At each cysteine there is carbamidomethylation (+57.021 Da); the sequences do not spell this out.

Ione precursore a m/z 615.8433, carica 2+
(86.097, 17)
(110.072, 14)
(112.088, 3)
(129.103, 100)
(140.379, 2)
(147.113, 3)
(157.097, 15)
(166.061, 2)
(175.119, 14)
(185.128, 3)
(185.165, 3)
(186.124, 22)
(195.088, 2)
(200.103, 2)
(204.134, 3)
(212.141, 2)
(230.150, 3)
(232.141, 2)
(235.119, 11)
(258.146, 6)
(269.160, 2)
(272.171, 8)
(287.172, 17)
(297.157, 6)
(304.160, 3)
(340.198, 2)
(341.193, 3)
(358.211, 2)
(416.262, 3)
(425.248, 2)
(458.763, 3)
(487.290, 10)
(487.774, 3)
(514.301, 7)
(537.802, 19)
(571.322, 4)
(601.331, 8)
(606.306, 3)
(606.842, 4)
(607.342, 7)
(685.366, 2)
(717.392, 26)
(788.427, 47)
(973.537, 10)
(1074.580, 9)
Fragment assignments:
y1 175.119
y2 232.141
y4 416.262
y5 487.290
y7 717.392
y8 788.427
y9++ 458.763
y10 973.537
y11 1074.580
y11++ 537.802
b2 157.097
b3 258.146
b6 514.301
b4-H2O 297.157
b5-H2O 425.248
a2 129.103
a3 230.150
p-H2O++ 606.842
p-NH3++ 607.342
internal AL 185.128
internal GK 186.124
internal TGK-H2O 269.160
internal TGK 287.172
internal TGKA 358.211
imm. L/I 86.097
imm. R-NH3 112.088
Proposed peptide: GVTGKATEAALGR
ID confidence: 0.99
Matched intensity: 82%
Stretches of unproven order: G1-V2, T7-E8, A10-L11

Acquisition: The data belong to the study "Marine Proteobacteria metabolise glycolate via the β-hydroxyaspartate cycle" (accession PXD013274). Sample from Paracoccus denitrificans PD1222. Sample details: strain: PD1222; material: cells; time: mid-exponential phase; extract: SDS lysate, tryptic peptides (SP3). Protease used: trypsin. Note that the instrument was Q Exactive.